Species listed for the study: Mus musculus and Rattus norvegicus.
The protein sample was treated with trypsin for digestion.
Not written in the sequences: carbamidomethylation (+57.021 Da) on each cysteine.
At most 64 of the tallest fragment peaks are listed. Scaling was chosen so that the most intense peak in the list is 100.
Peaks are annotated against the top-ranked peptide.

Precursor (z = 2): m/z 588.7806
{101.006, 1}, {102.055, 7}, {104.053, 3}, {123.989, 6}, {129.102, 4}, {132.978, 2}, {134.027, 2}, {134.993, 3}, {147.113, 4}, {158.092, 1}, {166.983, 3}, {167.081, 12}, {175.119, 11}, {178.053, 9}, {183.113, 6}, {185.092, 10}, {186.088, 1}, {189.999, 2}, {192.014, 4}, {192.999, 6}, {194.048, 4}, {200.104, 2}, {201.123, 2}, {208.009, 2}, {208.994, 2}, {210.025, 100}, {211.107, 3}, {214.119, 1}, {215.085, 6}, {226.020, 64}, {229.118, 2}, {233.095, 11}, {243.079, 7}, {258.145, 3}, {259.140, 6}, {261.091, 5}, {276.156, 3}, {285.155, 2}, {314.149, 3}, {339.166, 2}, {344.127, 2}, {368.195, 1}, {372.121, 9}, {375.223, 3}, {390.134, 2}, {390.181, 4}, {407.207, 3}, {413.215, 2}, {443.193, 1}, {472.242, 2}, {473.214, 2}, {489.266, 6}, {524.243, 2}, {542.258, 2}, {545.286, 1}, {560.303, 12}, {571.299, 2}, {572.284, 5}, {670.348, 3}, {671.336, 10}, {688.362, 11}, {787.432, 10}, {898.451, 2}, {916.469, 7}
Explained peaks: [(102.06, "a1"), (104.05, "imm M"), (129.10, "y1-H2O"), (147.11, "y1"), (233.10, "a2"), (243.08, "b2-H2O"), (258.15, "y2-H2O"), (261.09, "b2"), (276.16, "y2"), (285.16, "internal-ANV"), (372.12, "b3-H2O"), (375.22, "y3"), (390.13, "b3"), (413.22, "internal-VQAN"), (472.24, "y4-NH3"), (489.27, "y4"), (560.30, "y5"), (670.35, "y6-H2O"), (671.34, "y6-NH3"), (688.36, "y6"), (787.43, "y7"), (916.47, "y8")]
Proposed peptide: EMEVQANVEK
ID confidence: 99%
Other candidates: none close
Elemental formula: C48H81N13O19S
Precursor mass error: -2.2 ppm
Bond coverage: 8 of 9
Neutral mass: 1175.547 Da
Order not shown by the fragments: E1-M2